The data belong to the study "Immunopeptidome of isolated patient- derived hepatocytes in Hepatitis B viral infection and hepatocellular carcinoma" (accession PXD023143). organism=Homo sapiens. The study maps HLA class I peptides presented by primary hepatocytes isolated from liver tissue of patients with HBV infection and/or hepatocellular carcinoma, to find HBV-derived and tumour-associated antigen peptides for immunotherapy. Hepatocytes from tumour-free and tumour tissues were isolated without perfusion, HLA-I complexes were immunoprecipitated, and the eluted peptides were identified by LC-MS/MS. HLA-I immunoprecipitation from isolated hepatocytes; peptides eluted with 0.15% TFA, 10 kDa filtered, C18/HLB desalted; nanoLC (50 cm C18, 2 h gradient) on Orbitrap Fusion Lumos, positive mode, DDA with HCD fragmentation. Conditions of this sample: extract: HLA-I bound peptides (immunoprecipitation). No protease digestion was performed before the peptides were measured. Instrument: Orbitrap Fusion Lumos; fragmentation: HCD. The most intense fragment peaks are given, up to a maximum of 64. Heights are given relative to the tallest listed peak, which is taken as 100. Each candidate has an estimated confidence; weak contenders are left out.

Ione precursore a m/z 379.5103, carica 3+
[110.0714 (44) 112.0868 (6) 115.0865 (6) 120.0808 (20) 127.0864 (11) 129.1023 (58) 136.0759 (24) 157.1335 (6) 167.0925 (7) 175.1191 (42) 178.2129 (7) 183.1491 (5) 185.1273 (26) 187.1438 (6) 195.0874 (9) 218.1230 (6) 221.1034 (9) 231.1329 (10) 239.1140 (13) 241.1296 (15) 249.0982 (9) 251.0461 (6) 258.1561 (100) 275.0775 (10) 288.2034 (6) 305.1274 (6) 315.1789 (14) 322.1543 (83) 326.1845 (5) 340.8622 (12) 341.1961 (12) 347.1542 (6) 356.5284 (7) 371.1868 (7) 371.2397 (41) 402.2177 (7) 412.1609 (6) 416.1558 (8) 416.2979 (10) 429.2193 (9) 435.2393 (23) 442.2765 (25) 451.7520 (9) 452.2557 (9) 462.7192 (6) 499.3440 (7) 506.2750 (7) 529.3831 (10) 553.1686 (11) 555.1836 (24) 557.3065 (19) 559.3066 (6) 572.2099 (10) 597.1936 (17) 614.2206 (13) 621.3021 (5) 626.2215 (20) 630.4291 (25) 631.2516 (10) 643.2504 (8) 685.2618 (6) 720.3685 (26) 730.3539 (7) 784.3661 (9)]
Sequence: NTHYDAIM[+15.9949]R (confident)
Modifications: oxidation on M8; Calculated monoisotopic mass: 1135.5080 Da; Error: +0.9 ppm; Backbone bonds with an ion: 6 of 8; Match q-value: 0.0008; Source protein: ER degradation-enhancing alpha-mannosidase-like protein 3 (EDEM3, Q9BZQ6); Protein's organism: Homo sapiens; Observed mass: 1135.509 Da; Order not shown by the fragments: N1-H3
Assigned peaks: 258.1561 is y2-CH4SO; 322.1543 is y2; 110.0714 is H immonium; 175.1191 is y1; 371.2397 is y3-CH4SO; 720.3685 is y6-CH4SO; 442.2765 is y4-CH4SO; 136.0759 is Y immonium; 435.2393 is y3; 557.3065 is y5-CH4SO; 614.2206 is b5-NH3; 631.2516 is b5; 784.3661 is y6; 416.1558 is int. HYD; 506.2750 is y4; 218.1230 is y3 2+; 685.2618 is b6-NH3; 112.0868 is R-NH3 immonium; 305.1274 is y2-NH3; 621.3021 is y5